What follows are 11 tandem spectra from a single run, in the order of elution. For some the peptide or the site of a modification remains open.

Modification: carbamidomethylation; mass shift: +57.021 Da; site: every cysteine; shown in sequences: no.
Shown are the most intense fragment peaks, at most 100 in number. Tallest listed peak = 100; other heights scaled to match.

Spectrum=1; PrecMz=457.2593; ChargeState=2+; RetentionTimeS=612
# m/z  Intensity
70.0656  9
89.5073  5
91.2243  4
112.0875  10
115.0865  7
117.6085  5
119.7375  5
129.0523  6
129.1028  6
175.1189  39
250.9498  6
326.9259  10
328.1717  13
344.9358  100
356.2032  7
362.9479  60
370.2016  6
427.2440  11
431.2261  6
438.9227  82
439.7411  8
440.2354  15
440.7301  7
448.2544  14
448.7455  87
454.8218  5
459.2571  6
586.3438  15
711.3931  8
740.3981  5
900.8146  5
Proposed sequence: GGGRKPWR, probability 0.90
Ion assignments:
mz,ion
175.1189,y1
586.3438,y4
328.1717,b4
370.2016,b7++
448.2544,precursor-H2O++
448.7455,precursor-NH3++
70.0656,imm. P
112.0875,imm. R-NH3

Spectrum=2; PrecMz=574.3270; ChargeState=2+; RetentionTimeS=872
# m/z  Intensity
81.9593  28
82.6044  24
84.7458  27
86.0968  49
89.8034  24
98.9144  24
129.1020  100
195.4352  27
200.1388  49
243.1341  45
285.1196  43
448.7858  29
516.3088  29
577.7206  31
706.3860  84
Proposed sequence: LEAKPKPVHE, probability 0.90
Ion assignments:
mz,ion
285.1196,y2
706.3860,y6
243.1341,b2
86.0968,imm. L/I

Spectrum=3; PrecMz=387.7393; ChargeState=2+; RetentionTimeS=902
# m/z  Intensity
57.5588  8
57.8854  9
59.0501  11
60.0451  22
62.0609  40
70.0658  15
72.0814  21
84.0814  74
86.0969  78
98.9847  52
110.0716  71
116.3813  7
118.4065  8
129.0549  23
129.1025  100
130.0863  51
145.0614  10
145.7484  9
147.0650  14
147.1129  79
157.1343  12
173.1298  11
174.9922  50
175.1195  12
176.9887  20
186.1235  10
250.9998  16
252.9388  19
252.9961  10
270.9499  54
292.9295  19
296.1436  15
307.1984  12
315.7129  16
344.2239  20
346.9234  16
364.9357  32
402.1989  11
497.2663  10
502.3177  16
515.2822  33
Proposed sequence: SGKELLK, probability 0.99
Ion assignments:
mz,ion
147.1129,y1
315.7129,y5++
344.2239,y6++
145.0614,b2
402.1989,b4
515.2822,b5
129.1025,y1-H2O
130.0863,y1-NH3
307.1984,y5-NH3++
60.0451,a1
84.0814,imm. K-NH3
86.0969,imm. L/I

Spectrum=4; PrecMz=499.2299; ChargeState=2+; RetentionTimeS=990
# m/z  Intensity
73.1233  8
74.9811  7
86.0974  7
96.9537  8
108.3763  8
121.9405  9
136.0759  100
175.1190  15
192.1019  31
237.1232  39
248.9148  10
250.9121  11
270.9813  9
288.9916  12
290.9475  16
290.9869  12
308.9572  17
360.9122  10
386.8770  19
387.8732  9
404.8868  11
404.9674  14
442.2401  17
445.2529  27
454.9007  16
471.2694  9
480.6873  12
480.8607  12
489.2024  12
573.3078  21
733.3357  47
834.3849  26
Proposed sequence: YTCQNGVR, probability 0.99
Ion assignments:
mz,ion
175.1190,y1
445.2529,y4
573.3078,y5
733.3357,y6
834.3849,y7
237.1232,a2
136.0759,imm. Y

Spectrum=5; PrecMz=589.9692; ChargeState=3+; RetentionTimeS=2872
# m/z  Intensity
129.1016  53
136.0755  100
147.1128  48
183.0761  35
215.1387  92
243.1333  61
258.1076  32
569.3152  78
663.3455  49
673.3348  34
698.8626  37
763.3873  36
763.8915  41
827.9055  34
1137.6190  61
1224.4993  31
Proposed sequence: IEEAGMPDHVKETALK, probability 0.90
Ion assignments:
mz,ion
147.1128,y1
1137.6190,y10
569.3152,y10++
663.3455,y12++
698.8626,y13++
763.3873,y14++
827.9055,y15++
243.1333,b2
129.1016,y1-H2O
215.1387,a2
258.1076,int. EAG
763.8915,y14++ iso1

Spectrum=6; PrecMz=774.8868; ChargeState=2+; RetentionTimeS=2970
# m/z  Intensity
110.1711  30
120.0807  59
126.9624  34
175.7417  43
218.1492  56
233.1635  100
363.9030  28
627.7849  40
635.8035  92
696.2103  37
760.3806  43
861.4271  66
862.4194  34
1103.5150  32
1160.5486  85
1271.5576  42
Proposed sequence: FLQGNQTDAQEVAK, probability 0.90
Ion assignments:
mz,ion
218.1492,y2
760.3806,y7
861.4271,y8
1160.5486,y11
1103.5150,b10
635.8035,y12-H2O++
233.1635,a2
120.0807,imm. F

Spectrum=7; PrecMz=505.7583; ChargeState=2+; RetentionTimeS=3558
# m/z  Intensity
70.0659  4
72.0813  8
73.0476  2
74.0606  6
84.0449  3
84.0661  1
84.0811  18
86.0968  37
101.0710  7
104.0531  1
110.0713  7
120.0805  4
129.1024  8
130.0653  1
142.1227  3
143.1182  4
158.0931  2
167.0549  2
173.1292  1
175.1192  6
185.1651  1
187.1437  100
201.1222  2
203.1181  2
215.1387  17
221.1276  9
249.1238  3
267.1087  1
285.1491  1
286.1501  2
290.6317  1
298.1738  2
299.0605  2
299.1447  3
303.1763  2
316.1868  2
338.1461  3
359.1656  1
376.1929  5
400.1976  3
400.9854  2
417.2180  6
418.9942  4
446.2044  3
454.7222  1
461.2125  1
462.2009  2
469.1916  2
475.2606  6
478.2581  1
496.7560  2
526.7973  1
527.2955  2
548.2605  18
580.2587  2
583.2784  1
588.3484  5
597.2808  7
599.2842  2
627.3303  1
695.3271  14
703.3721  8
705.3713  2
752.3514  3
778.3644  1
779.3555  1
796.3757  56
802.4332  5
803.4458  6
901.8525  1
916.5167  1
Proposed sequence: TITFMNQR, probability 0.99
Ion assignments:
mz,ion
175.1192,y1
303.1763,y2
417.2180,y3
548.2605,y4
695.3271,y5
796.3757,y6
215.1387,b2
316.1868,b3
158.0931,y1-NH3
286.1501,y2-NH3
400.1976,y3-NH3
778.3644,y6-H2O
779.3555,y6-NH3
298.1738,b3-H2O
74.0606,a1
187.1437,a2
496.7560,precursor-H2O++
221.1276,int. TF-CO
249.1238,int. TF
84.0449,imm. Q-NH3
86.0968,imm. L/I
101.0710,imm. Q
104.0531,imm. M
120.0805,imm. F
Probably mixed in: KMAEHIVDLVSNR (3+), giving y3 376.1929, y4 475.2606, y5 588.3484, b5 597.2808, y6 703.3721

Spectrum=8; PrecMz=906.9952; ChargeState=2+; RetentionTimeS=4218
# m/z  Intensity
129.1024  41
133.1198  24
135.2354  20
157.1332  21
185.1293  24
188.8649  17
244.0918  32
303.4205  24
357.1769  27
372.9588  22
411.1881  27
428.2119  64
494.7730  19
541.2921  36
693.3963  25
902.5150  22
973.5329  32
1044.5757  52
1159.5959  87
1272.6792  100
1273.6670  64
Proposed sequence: LANEILDAANNTGAAVKK, probability 0.90
Ion assignments:
mz,ion
902.5150,y9
973.5329,y10
1044.5757,y11
1159.5959,y12
1272.6792,y13
693.3963,y14++
185.1293,b2
428.2119,b4
541.2921,b5
129.1024,y1-H2O
411.1881,b4-NH3
157.1332,a2
244.0918,int. NE
357.1769,int. NEI

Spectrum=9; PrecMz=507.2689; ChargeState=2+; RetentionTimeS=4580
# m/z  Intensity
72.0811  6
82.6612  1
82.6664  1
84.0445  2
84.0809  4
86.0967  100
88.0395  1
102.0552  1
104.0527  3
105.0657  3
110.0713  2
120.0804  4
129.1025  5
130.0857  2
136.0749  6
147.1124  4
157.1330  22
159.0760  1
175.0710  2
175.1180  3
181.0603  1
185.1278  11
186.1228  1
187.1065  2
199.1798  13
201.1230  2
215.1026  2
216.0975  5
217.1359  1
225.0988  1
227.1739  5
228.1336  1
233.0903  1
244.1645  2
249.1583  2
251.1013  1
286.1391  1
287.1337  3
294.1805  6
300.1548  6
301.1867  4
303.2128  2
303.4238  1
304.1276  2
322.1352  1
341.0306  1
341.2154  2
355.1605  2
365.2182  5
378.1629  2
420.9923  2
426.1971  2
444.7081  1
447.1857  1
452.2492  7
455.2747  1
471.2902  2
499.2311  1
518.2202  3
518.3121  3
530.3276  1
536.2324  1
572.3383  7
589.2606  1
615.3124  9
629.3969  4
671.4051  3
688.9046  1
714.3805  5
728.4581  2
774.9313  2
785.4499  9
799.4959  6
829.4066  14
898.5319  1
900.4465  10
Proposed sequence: IADVYSAFK, probability 0.99
Ion assignments:
mz,ion
147.1124,y1
294.1805,y2
365.2182,y3
452.2492,y4
615.3124,y5
714.3805,y6
829.4066,y7
900.4465,y8
185.1278,b2
300.1548,b3
129.1025,y1-H2O
130.0857,y1-NH3
157.1330,a2
159.0760,int. SA
187.1065,int. DV-CO
215.1026,int. DV
233.0903,int. YS-H2O
251.1013,int. YS
286.1391,int. ADV
378.1629,int. DVY
72.0811,imm. V
84.0809,imm. K-NH3
86.0967,imm. L/I
88.0395,imm. D
120.0804,imm. F
136.0749,imm. Y

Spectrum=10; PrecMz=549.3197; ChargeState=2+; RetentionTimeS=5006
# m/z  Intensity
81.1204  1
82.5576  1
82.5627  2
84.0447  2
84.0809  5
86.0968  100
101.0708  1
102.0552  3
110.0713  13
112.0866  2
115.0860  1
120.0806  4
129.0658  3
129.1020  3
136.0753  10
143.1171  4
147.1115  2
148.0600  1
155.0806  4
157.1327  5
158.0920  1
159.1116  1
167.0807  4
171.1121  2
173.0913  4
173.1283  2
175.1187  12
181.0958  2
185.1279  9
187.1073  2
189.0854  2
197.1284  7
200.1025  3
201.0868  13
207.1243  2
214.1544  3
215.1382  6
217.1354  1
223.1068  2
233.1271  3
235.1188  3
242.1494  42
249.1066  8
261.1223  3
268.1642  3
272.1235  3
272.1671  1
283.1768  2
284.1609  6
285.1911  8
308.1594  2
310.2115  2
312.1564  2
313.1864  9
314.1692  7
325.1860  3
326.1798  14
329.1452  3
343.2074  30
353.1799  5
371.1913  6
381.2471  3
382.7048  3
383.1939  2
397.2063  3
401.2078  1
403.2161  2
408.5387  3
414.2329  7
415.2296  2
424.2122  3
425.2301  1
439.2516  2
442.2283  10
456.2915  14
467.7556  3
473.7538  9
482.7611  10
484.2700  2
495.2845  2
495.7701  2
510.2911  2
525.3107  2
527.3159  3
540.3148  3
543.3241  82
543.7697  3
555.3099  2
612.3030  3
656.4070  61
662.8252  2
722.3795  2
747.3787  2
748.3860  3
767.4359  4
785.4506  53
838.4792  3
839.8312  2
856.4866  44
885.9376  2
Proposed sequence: AGLAEISLPAR, probability 0.99
Ion assignments:
mz,ion
175.1187,y1
343.2074,y3
456.2915,y4
543.3241,y5
272.1671,y5++
656.4070,y6
785.4506,y7
856.4866,y8
129.0658,b2
242.1494,b3
313.1864,b4
442.2283,b5
555.3099,b6
158.0920,y1-NH3
326.1798,y3-NH3
525.3107,y5-H2O
767.4359,y7-H2O
838.4792,y8-H2O
101.0708,a2
214.1544,a3
285.1911,a4
414.2329,a5
527.3159,a6
540.3148,precursor-H2O++
143.1171,int. GL-CO
157.1327,int. LA-CO
171.1121,int. GL
173.0913,int. AE-CO
185.1279,int. LA
201.0868,int. AE
314.1692,int. LAE
371.1913,int. GLAE
84.0447,imm. E-H2O
86.0968,imm. L/I
102.0552,imm. E
112.0866,imm. R-NH3

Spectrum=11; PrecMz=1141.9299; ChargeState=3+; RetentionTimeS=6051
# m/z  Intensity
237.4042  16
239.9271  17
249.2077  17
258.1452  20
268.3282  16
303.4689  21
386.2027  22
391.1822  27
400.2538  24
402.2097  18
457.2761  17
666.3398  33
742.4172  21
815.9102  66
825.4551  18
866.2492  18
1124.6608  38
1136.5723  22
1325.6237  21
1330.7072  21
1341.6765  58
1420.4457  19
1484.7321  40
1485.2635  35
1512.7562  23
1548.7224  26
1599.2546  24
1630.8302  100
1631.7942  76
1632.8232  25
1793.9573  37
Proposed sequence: VKTAGPSTPVEITGLNEVPHAGDQFLVFKDEK, probability 0.60
Ion assignments:
mz,ion
391.1822,y3
666.3398,y5
1630.8302,y14
815.9102,y14++
1341.6765,y24++
1512.7562,y28++
400.2538,b4
457.2761,b5
742.4172,b8
1793.9573,b18
258.1452,y2-H2O
386.2027,int. TGLN

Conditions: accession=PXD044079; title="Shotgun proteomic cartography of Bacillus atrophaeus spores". The sample was obtained from Bacillus atrophaeus ATCC 9372. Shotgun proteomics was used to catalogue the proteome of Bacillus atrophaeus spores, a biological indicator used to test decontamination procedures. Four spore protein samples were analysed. Recorded for this sample: strain: ATCC 9372; material: spores; extract: SDS-PAGE single band, trypsin digest. enzyme=trypsin. Tandem mass spectra were obtained on Q Exactive HF.